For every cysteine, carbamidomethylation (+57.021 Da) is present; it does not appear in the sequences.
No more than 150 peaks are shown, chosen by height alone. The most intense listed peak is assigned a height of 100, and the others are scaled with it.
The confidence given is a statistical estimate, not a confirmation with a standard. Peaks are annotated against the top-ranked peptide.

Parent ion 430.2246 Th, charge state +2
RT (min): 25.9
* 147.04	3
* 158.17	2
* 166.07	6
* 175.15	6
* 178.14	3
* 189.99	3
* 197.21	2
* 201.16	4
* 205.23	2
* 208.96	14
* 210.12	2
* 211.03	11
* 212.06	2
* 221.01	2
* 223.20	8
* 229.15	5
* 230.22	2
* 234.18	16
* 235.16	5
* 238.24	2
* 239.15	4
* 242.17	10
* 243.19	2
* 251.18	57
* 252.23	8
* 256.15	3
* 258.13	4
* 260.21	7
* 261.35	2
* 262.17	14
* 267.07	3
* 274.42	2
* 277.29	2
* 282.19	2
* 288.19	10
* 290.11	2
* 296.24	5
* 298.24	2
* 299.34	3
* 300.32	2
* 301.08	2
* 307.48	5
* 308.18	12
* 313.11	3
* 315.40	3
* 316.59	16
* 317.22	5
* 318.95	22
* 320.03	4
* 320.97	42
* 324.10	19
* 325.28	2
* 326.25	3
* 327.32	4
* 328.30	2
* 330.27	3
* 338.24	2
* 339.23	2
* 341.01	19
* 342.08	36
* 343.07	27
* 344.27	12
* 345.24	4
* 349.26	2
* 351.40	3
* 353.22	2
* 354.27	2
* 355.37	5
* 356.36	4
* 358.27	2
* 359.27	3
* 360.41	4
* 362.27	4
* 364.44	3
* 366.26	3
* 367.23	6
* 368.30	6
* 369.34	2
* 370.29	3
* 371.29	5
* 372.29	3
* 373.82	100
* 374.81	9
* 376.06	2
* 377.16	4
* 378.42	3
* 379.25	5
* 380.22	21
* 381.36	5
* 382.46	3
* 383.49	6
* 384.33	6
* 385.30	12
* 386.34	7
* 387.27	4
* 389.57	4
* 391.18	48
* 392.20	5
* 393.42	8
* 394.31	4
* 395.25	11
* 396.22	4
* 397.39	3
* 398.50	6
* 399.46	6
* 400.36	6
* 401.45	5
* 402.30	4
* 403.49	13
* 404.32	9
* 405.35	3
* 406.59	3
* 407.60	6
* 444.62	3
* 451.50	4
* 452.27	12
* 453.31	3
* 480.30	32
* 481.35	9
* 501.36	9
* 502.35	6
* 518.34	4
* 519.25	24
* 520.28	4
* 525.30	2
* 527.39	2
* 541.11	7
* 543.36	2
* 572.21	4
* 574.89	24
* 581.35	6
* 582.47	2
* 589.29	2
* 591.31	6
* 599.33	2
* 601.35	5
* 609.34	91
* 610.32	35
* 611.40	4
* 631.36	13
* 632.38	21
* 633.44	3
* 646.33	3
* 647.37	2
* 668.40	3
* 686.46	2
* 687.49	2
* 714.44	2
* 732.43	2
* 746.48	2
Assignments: 175.15 (y_1 +R), 262.17 (y_2 +S), 480.30 (y_4 +AF), 609.34 (y_5 +E), 373.82 (y_6^2 +H), 251.18 (b_2 +LH), 380.22 (b_3 +E), 223.20 (a_2), 381.36 (b_3 isotope), 481.35 (y_4 isotope), 610.32 (y_5 isotope)
Ranked matches:
* LHEAFSR - 98%
PTMs: none; Molecular formula: C38H58N12O11; Calculated mass: 858.4348 Da; Explained intensity: 30%; Backbone bonds with an ion: 5 of 6; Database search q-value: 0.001; Measured neutral mass: 858.435 Da; Order not shown by the fragments: A4-F5

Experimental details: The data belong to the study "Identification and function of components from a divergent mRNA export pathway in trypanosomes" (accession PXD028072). In terms of species, the sample is from Trypanosoma cruzi Dm28c. Experimental condition: strain: Dm28c; genotype: wild type. Protease used: trypsin. The instrument used was LTQ Orbitrap XL ETD. Fragments were measured at unit resolution, so match them within 0.5 m/z.